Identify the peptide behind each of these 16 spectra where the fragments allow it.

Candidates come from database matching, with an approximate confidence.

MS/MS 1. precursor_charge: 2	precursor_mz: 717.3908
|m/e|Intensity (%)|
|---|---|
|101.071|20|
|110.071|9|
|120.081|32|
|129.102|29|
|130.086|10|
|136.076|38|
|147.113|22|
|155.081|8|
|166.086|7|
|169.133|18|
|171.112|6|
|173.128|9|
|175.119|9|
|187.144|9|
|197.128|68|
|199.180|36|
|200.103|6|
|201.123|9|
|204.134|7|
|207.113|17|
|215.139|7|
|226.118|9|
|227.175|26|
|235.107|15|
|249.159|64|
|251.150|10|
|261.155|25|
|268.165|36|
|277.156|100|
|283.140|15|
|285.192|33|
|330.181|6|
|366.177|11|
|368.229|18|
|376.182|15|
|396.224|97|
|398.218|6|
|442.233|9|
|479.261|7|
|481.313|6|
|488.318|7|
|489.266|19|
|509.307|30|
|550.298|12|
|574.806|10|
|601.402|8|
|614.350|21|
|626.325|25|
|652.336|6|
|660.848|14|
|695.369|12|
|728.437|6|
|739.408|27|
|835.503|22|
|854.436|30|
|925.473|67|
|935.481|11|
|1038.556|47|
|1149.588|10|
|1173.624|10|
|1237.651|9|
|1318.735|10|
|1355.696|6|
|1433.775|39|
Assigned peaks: y1 +K (147.113) | y2 +N (261.155) | y3 +D (376.182) | y4 +L (489.266) | y5 +H (626.325) | y6 +L (739.408) | y7 +D (854.436) | y8 +A (925.473) | y9 +L (1038.556) | y11 +AQ (1237.651) | b2 +[Delta:H(2)C(2)]-LG (197.128) | b3 +A (268.165) | b4 +Q (396.224) | b5 +L (509.307) | b7 +AD (695.369) | b11 (1173.624) | y1-H2O (129.102) | y1-NH3 (130.086) | y10-NH3 (1149.588) | y10-H2O^2 (574.806) | a2 (169.133) | a4 (368.229) | a5 (481.313) | parent (1433.775) | int(AQ) (200.103) | int(LH) (251.150) | int(DLH) (366.177) | int(DLHL) (479.261) | immonium Q (101.071) | immonium H (110.071)
Call: [Delta:H(2)C(2)]-LGAQLADLHLDNK
ID confidence: more likely than not
Other candidates: none

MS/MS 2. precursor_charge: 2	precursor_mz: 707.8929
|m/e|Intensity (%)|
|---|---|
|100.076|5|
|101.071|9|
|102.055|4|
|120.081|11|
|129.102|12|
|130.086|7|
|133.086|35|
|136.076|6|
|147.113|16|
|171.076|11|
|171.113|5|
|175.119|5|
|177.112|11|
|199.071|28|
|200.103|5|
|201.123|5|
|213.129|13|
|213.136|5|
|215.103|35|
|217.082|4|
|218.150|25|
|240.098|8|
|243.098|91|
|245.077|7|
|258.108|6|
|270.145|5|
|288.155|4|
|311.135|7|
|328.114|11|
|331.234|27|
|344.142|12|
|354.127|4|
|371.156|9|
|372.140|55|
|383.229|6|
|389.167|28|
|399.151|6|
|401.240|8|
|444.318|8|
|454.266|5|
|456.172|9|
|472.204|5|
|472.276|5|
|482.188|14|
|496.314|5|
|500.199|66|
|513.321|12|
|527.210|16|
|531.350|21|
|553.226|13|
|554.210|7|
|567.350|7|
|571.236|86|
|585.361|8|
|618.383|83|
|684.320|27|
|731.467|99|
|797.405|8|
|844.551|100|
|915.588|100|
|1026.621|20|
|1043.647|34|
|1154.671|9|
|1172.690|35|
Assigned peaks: y1 +K (147.113) | y2 +A (218.150) | y3 +L (331.234) | y4 +I (444.318) | y5 +S (531.350) | y6 +S (618.383) | y7 +L (731.467) | y8 +L (844.551) | y9 +A (915.588) | y10 +Q (1043.647) | y11 +E (1172.690) | b2 +[Delta:H(2)C(2)]-TD (243.098) | b3 +E (372.140) | b4 +Q (500.199) | b5 +A (571.236) | b6 +L (684.320) | b7 +L (797.405) | y1-H2O (129.102) | y1-NH3 (130.086) | y2-NH3 (201.123) | y10-NH3 (1026.621) | y10-H2O^2 (513.321) | y11-H2O (1154.671) | b3-H2O (354.127) | b4-H2O (482.188) | b5-H2O (553.226) | b5-NH3 (554.210) | a1 (100.076) | a2 (215.103) | a3 (344.142) | a4 (472.204) | int(QA) (200.103) | int(DE-CO) (217.082) | int(EQ-H2O) (240.098) | int(DE) (245.077) | int(EQ) (258.108) | int(LSS-H2O) (270.145) | int(LSS) (288.155) | int(LLSS) (401.240) | immonium Q (101.071) | immonium E (102.055)
Call: [Delta:H(2)C(2)]-TDEQALLSSILAK
ID confidence: about even
Other candidates: none

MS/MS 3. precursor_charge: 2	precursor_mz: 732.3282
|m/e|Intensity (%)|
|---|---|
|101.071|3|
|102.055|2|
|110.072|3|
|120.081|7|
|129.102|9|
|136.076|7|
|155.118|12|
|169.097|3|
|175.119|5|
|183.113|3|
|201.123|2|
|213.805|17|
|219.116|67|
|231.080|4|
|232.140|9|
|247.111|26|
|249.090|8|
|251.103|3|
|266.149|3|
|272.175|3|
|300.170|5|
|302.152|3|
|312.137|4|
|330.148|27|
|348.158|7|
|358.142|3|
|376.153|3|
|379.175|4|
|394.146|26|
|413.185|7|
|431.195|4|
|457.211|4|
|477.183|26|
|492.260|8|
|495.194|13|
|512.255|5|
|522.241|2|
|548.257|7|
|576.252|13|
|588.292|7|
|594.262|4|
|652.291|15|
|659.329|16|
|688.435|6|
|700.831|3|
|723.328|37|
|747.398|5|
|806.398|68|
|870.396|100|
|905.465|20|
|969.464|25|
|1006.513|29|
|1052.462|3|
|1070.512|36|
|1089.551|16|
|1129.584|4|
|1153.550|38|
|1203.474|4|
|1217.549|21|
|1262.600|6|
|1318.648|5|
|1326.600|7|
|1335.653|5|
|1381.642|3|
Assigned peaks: y1 +R (175.119) | y2 +G (232.140) | y3 +M[Oxidation] (379.175) | y4 +L (492.260) | y5 +C[Carbamidomethyl] (652.291) | y6 +A (723.328) | y7 +F (870.396) | y8 +V (969.464) | y9 +T (1070.512) | b3 +MVM[Dioxidation] (394.146) | b4 +T (495.194) | b5 +V (594.262) | y5-CH4SO (588.292) | y6-CH4SO (659.329) | y7-CH4SO (806.398) | y8-CH4SO (905.465) | y9-CH4SO (1006.513) | b4-H2O (477.183) | b5-H2O (576.252) | immonium F (120.081)
Call: MVM[Dioxidation]TVFAC[Carbamidomethyl]LM[Oxidation]GR
ID confidence: more likely than not
Other candidates: M[Dioxidation]VMTVFAC[Carbamidomethyl]LM[Oxidation]GR (less likely)
Same sequence; the site is what is uncertain.

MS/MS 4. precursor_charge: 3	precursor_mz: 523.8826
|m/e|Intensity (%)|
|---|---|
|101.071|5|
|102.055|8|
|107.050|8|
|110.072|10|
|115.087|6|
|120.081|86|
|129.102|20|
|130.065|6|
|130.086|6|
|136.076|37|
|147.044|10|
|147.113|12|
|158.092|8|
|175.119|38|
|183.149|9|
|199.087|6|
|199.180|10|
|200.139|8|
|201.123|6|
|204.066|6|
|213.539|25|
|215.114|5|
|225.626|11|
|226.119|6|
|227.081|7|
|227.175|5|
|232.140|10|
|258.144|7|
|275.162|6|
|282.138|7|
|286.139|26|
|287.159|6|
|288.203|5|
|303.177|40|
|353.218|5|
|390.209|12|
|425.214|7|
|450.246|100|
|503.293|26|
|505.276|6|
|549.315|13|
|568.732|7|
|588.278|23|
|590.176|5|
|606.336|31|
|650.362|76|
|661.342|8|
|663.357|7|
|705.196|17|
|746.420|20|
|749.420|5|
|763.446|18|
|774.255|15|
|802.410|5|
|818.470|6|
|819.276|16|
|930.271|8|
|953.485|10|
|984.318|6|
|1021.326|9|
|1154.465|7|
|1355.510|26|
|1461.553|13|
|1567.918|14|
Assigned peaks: y1 +R (175.119) | y2 +G (232.140) | y3 +A (303.177) | y4 +F (450.246) | y4^2 (225.626) | y5 +V (549.315) | y5^2 (275.162) | y6 +G (606.336) | b9 (1021.326) | y1-NH3 (158.092) | y2-NH3 (215.114) | y8-NH3^2 (425.214) | immonium F (120.081) | immonium Y (136.076)
Call: FYGPEGPYGVFAGR and an iron(III) ion in place of three protons (+52.911 Da), position not fixed by the fragments
ID confidence: about even
Other candidates: none

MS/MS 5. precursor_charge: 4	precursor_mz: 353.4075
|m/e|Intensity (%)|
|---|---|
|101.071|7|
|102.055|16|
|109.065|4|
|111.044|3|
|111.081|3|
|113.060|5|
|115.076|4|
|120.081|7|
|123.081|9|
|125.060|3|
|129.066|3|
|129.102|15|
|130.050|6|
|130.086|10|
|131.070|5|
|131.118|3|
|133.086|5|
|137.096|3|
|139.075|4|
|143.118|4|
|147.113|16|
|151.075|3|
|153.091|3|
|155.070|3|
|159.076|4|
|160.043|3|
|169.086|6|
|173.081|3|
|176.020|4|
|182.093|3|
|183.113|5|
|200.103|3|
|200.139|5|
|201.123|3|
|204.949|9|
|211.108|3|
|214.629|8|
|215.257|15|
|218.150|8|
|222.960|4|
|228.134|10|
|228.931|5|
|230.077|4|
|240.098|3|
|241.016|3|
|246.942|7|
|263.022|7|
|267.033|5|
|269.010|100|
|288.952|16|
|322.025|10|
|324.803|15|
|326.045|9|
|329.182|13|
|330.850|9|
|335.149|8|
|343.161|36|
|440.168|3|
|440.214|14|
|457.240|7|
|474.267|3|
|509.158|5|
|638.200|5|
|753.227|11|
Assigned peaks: y1 +K (147.113) | y2 +A (218.150) | y4 +QQ (474.267) | b2 +LN (228.134) | b3 +D (343.161) | b5 +LE[Cation:Fe] (638.200) | b6 +D (753.227) | y1-H2O (129.102) | y1-NH3 (130.086) | y2-NH3 (201.123) | y3-NH3 (329.182) | y4-NH3 (457.240) | b2-NH3 (211.108) | a2 (200.139) | immonium Q (101.071)
Call: LNDLEDALQQAK plus an iron(III) ion in place of three protons (+52.911 Da), site not determined
ID confidence: highly likely
Other candidates: none

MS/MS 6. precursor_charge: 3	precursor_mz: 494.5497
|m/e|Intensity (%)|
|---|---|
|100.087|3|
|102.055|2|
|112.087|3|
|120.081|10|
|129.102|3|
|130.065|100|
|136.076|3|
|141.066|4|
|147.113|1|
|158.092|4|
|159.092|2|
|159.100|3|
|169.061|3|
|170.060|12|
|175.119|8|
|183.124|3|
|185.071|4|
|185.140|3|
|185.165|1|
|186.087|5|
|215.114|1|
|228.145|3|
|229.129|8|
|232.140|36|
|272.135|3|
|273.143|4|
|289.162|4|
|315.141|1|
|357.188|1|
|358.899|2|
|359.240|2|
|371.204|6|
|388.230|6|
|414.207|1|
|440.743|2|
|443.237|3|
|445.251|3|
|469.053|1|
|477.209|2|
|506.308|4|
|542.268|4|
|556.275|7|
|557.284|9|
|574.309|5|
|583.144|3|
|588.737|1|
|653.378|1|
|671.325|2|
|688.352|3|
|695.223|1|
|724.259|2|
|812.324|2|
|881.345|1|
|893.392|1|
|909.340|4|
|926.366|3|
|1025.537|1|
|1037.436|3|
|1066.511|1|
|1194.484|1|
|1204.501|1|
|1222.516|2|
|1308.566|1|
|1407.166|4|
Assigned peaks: y1 +R (175.119) | y2 +N (289.162) | y3 +V (388.230) | y4 +W (574.309) | y5 +N (688.352) | b2 +AN (186.087) | b4 +DD[Cation:Fe] (469.053) | b6 +II (695.223) | y2-NH3 (272.135) | y3-NH3 (371.204) | y4-NH3 (557.284) | y5-NH3 (671.325) | b2-NH3 (169.061) | a2 (158.092) | immonium R-NH3 (112.087) | immonium W (159.092)
Call: ANDDIIVNWVNR plus an iron(III) ion in place of three protons (+52.911 Da), site not determined
ID confidence: highly likely
Other candidates: none

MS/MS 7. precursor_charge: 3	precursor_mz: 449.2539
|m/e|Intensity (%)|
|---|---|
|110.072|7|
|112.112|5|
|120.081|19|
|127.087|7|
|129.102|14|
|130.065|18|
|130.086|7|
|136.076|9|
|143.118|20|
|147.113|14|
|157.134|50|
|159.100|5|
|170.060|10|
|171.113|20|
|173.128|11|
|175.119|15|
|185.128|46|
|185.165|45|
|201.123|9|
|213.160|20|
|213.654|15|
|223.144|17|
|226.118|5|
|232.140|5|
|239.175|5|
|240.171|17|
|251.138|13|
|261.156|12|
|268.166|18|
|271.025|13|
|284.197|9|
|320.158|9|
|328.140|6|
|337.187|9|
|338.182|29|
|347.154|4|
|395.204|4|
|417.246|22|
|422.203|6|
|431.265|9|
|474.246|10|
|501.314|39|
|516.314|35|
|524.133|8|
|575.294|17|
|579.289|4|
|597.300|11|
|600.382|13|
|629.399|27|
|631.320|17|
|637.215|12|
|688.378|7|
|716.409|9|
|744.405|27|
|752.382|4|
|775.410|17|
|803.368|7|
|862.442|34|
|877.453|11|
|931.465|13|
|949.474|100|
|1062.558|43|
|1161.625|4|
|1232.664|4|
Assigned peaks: y1 +K (147.113) | y2 +W[Trp->Kynurenin] (337.187) | y3 +H (474.246) | y4 +T (575.294) | y5 +L (688.378) | y6 +S (775.410) | y7 +S (862.442) | y8 +S (949.474) | y9 +L (1062.558) | y10 +V (1161.625) | y11 +A (1232.664) | b2 +LA (185.128) | b3 +V (284.197) | y1-H2O (129.102) | y1-NH3 (130.086) | y2-NH3 (320.158) | y8-H2O (931.465) | a2 (157.134) | immonium H (110.072)
Call: LAVLSSSLTHW[Trp->Kynurenin]K
ID confidence: highly likely
Other candidates: none

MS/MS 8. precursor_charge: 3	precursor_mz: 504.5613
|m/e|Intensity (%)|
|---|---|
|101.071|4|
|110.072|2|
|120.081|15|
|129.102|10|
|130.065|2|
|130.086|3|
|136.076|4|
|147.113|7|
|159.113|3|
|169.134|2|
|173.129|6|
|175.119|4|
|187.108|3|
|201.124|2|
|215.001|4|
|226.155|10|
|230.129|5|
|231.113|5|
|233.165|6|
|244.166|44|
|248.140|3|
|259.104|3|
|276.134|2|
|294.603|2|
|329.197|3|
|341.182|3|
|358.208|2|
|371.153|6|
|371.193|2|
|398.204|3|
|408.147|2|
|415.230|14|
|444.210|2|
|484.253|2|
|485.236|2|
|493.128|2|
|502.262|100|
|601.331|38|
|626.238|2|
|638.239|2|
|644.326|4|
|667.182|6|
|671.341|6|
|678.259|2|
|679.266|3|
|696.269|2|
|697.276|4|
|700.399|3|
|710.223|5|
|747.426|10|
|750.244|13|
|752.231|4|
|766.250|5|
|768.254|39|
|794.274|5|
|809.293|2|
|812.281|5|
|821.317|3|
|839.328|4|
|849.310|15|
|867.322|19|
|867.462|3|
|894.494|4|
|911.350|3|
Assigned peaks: y1 +K (147.113) | y2 +P (244.166) | y3 +N (358.208) | y4 +G (415.230) | y5 +S (502.262) | y6 +V (601.331) | y7 +V (700.399) | b2 +QF (276.134) | b7 (812.281) | b8 +V (911.350) | y1-H2O (129.102) | y1-NH3 (130.086) | y2-H2O (226.155) | y3-NH3 (341.182) | y4-NH3 (398.204) | y5-H2O (484.253) | y5-NH3 (485.236) | b7-H2O (794.274) | a1 (101.071) | a2 (248.140) | int(VS-CO) (159.113) | int(VT-CO) (173.129) | int(VS) (187.108) | int(VT) (201.124) | int(SGN) (259.104) | immonium F (120.081)
Call: QFVTPADVVSGNPK plus an iron(III) ion in place of three protons (+52.911 Da), site not determined
ID confidence: highly likely
Other candidates: none

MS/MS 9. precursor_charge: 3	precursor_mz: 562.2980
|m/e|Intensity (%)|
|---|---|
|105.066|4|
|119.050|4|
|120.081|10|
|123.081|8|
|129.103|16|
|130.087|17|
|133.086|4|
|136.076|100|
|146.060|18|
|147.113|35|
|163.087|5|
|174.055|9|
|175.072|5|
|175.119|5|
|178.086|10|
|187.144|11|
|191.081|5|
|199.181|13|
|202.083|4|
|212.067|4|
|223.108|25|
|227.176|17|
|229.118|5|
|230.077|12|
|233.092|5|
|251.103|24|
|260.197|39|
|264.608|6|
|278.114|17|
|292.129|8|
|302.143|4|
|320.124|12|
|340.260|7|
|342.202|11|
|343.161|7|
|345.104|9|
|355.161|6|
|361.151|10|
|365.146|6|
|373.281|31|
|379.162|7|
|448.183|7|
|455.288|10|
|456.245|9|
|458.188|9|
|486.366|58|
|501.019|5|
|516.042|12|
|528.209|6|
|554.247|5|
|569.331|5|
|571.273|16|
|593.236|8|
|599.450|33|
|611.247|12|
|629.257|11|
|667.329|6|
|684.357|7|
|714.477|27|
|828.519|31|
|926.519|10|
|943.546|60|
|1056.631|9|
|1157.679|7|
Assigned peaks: y1 +K (147.113) | y2 +I (260.197) | y3 +L (373.281) | y3^2 (187.144) | y4 +L (486.366) | y5 +I (599.450) | y6 +D (714.477) | y7 +N (828.519) | y8 +D (943.546) | y9 +L (1056.631) | y10 +T (1157.679) | b2 +YS (251.103) | b4 +SW[Trp->Kynurenin] (528.209) | b5 +T (629.257) | y1-H2O (129.103) | y1-NH3 (130.087) | y8-NH3 (926.519) | b2-H2O (233.092) | b3-H2O (320.124) | b5-H2O (611.247) | a2 (223.108) | int(SS) (175.072) | int(IL-CO) (199.181) | int(DN-CO) (202.083) | int(IL) (227.176) | int(LD) (229.118) | int(DN) (230.077) | int(SW[Trp->Kynurenin]) (278.114) | int(W[Trp->Kynurenin]T) (292.129) | int(ILL) (340.260) | int(DIL) (342.202) | int(LDN) (343.161) | int(DND) (345.104) | int(SW[Trp->Kynurenin]T-H2O) (361.151) | int(SSW[Trp->Kynurenin]) (365.146) | int(SW[Trp->Kynurenin]T) (379.162) | int(DILL) (455.288) | int(NDIL) (456.245) | int(LDND) (458.188) | immonium Y (136.076)
Call: YSSW[Trp->Kynurenin]TLDNDILLIK
ID confidence: highly likely
Other candidates: none

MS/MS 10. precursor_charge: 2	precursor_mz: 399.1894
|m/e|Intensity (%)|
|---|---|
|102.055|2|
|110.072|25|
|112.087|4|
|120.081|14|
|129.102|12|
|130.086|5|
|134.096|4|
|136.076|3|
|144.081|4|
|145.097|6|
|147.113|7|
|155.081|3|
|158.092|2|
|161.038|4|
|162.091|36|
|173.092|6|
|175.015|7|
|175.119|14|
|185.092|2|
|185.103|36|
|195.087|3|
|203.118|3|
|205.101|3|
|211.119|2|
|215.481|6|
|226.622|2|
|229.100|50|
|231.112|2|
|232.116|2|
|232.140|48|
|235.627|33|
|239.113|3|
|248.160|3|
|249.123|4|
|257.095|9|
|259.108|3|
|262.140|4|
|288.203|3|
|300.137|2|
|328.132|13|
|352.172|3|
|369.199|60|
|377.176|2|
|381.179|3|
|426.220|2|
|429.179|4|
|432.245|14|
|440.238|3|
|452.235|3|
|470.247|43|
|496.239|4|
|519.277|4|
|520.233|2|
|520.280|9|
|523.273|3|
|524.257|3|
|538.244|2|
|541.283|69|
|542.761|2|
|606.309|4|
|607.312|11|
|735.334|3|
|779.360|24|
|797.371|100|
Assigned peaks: y1 +R (175.119) | y2 +G (232.140) | y3 +H (369.199) | y4 +T (470.247) | y4^2 (235.627) | y5 +A (541.283) | b2 +C[Pyro-carbamidomethyl]L (257.095) | b3 +A (328.132) | b4 +T (429.179) | y1-NH3 (158.092) | y3-NH3 (352.172) | y4-H2O (452.235) | y4-H2O^2 (226.622) | y5-H2O (523.273) | y5-NH3 (524.257) | y5-H2O^2 (262.140) | a2 (229.100) | a3 (300.137) | parent (797.371) | int(AT-CO) (145.097) | int(AT-H2O) (155.081) | int(AT) (173.092) | int(HG) (195.087) | int(TH-CO) (211.119) | int(TH) (239.113) | immonium H (110.072) | immonium R-NH3 (112.087)
Call: C[Pyro-carbamidomethyl]LATHGR
ID confidence: more likely than not
Other candidates: none

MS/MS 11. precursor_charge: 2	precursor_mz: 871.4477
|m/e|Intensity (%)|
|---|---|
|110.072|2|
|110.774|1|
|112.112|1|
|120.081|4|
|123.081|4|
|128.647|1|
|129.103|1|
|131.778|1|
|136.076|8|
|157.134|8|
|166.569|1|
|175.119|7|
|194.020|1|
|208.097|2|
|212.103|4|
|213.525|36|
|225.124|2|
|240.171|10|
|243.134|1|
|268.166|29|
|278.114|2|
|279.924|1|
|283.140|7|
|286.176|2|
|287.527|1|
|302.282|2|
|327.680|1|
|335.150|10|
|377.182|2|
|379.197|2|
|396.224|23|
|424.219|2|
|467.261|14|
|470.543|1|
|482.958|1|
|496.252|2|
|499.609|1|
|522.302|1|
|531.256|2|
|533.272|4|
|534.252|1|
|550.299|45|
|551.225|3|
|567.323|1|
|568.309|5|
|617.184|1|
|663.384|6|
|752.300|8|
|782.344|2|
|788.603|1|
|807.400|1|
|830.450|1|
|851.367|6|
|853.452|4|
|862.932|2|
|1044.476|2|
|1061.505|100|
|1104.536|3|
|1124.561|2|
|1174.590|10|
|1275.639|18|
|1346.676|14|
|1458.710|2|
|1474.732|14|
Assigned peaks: y1 +R (175.119) | y2 +C[Carbamidomethyl] (335.150) | y4 +TD (551.225) | y6 +SN (752.300) | y7 +V (851.367) | y9 +PI (1061.505) | y9^2 (531.256) | y10 +L (1174.590) | y11 +T (1275.639) | y12 +A (1346.676) | y13 +Q (1474.732) | b2 +[Delta:H(2)C(2)]-LQ (268.166) | b3 +Q (396.224) | b4 +A (467.261) | b5 +T (568.309) | y9-NH3 (1044.476) | b3-NH3 (379.197) | b5-H2O (550.299) | b6-H2O (663.384) | a1 (112.112) | a2 (240.171) | parent-NH3^2 (862.932) | int(ATL) (286.176)
Call: [Delta:H(2)C(2)]-LQQATLPIVSNTDC[Carbamidomethyl]R
ID confidence: highly likely
Other candidates: none

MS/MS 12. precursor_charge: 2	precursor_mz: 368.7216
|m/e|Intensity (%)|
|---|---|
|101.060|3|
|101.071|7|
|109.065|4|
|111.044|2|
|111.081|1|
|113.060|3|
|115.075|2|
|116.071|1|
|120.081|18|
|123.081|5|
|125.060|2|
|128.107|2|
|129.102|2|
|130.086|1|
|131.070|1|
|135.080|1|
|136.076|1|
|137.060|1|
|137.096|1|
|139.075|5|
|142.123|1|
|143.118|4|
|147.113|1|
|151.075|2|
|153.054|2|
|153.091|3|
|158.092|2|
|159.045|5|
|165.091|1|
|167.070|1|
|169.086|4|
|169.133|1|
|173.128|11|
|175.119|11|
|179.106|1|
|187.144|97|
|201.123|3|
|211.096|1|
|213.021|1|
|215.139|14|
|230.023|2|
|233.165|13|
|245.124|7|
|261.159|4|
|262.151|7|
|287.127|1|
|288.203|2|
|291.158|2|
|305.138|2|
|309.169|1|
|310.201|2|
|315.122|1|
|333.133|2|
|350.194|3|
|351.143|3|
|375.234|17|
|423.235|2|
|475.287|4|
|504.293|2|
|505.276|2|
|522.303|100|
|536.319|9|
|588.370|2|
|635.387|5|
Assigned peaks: y1 +P (116.071) | y6 (635.387) | b2 +TL (215.139) | b5 +IGH (522.303) | b5-H2O (504.293) | a2 (187.144)
Call: TLIGHVP
ID confidence: more likely than not
Other candidates: none

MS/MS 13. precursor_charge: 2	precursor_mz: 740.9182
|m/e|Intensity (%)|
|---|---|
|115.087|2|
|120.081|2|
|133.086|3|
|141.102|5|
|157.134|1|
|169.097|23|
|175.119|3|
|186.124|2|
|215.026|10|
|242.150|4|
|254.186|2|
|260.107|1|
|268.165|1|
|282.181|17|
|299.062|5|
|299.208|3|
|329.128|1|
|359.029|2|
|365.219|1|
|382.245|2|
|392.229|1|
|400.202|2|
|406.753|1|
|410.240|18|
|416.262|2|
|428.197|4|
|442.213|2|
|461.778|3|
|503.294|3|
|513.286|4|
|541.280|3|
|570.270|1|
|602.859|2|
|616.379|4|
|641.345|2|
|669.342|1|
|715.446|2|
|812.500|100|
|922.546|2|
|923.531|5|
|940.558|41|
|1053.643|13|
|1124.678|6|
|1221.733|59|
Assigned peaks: y1 +R (175.119) | y4 +GLA (416.262) | y5 +S (503.294) | y6 +L (616.379) | y7 +V (715.446) | y8 +P (812.500) | y8^2 (406.753) | y9 +Q (940.558) | y10 +I (1053.643) | y11 +A (1124.678) | y12 +P (1221.733) | b3 +CGV (260.107) | b5 +PA (428.197) | b6 +I (541.280) | b7 +Q (669.342) | y9-H2O (922.546) | y9-NH3 (923.531) | y9-H2O^2 (461.778) | y12-NH3^2 (602.859) | a5 (400.202) | a6 (513.286) | a7 (641.345) | int(PA-CO) (141.102) | int(PA) (169.097) | int(IQ) (242.150) | int(VPA) (268.165) | int(PAI) (282.181) | int(PAIQ) (410.240)
Call: CGVPAIQPVLSGLAR
ID confidence: almost certain
Other candidates: none

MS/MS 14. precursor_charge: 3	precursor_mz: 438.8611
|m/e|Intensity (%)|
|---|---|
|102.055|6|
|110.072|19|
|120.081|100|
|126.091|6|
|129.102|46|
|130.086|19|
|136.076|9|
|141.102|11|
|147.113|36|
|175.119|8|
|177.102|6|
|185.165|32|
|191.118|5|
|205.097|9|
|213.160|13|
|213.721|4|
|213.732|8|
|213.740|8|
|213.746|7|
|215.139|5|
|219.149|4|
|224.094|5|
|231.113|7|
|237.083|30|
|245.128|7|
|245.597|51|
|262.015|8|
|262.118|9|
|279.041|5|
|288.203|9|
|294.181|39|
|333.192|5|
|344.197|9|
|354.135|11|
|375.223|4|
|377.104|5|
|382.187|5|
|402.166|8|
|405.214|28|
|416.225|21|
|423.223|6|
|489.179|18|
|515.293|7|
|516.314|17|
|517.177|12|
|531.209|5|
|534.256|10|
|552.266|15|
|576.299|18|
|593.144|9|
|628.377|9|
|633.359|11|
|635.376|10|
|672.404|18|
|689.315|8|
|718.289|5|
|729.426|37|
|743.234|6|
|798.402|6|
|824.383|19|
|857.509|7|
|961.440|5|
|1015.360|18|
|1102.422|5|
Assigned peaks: -
Call: unknown

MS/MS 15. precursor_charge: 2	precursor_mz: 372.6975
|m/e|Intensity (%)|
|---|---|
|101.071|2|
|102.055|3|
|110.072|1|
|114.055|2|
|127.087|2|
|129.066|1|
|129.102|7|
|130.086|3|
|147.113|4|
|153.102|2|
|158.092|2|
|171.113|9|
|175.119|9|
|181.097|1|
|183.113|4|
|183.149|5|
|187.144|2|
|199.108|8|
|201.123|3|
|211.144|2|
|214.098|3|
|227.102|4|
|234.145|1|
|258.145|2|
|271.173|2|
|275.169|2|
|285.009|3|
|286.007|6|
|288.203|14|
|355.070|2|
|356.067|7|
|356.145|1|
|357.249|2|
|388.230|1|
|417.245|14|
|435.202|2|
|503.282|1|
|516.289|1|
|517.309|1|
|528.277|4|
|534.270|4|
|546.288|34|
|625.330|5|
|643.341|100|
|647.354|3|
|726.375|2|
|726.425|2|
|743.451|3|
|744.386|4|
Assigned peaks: y1 +K (147.113) | y4 +QAA (417.245) | y5 +E (546.288) | y6 +P (643.341) | b2 +TP (199.108) | y1-H2O (129.102) | y1-NH3 (130.086) | y2-NH3 (201.123) | y5-H2O (528.277) | y6-H2O (625.330) | b2-H2O (181.097) | a2 (171.113) | parent (744.386) | int(PE) (227.102) | immonium Q (101.071) | immonium E (102.055)
Call: TPEQAAK
ID confidence: more likely than not
Other candidates: TPSGPSAK (less likely)
Another sequence also explains some of the peaks.

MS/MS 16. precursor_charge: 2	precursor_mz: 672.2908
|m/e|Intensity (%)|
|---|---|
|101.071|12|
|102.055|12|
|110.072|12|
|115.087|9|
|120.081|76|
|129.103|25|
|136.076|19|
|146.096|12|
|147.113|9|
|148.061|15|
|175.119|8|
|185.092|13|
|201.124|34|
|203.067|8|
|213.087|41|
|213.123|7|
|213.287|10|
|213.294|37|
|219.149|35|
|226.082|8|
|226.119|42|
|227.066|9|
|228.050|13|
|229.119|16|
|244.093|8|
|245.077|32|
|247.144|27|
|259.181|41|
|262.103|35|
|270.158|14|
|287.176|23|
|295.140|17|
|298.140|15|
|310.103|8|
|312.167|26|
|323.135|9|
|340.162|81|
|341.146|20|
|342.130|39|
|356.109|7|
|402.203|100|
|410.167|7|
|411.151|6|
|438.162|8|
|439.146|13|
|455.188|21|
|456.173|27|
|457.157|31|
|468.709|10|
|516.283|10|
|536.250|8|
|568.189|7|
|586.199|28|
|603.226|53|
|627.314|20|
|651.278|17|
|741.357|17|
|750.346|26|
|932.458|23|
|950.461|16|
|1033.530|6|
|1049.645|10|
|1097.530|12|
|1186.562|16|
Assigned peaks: y1 +E (148.061) | y2 +N (262.103) | y5 +PDE (603.226) | b2 +[Delta:H(2)C(2)]-IF (287.176) | b3 +D (402.203) | b5 +PQ (627.314) | b6 +N (741.357) | y2-H2O (244.093) | y2-NH3 (245.077) | y5-NH3 (586.199) | a2 (259.181) | int(PQN) (340.162) | int(DPQ) (341.146) | int(PDE) (342.130) | int(DPQN) (455.188) | int(NPDE) (456.173) | immonium Q (101.071) | immonium E (102.055) | immonium F (120.081)
Call: [Delta:H(2)C(2)]-IFDPQNPDENE
ID confidence: highly likely
Other candidates: none

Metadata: Sample source (organism): Homo sapiens. The peptides result from digestion with trypsin. The spectra were recorded on Q Exactive HF. The software merged each recognised isotope cluster into one peak at charge 1.